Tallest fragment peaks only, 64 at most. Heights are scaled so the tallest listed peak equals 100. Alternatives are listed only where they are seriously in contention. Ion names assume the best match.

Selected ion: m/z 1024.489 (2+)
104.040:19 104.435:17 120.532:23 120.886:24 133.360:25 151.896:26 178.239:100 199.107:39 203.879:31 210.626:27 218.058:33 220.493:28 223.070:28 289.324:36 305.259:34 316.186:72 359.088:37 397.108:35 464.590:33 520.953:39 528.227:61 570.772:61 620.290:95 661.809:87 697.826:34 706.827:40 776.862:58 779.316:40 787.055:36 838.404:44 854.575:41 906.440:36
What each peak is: y3 +PTV (316.186) | b5 (838.404) | b9^2 (620.290) | b10-H2O^2 (661.809) | b11-NH3^2 (697.826) | b13-NH3^2 (776.862)
First choice: (tmt)-DQNNHC(cam)GIATAASYPTV
Conf.: 60%

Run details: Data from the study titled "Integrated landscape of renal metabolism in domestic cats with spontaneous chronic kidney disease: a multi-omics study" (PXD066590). Sample: Felis catus. Experimental condition: material: kidney cortex. The digest was prepared with trypsin. Source instrument: Orbitrap Fusion Lumos.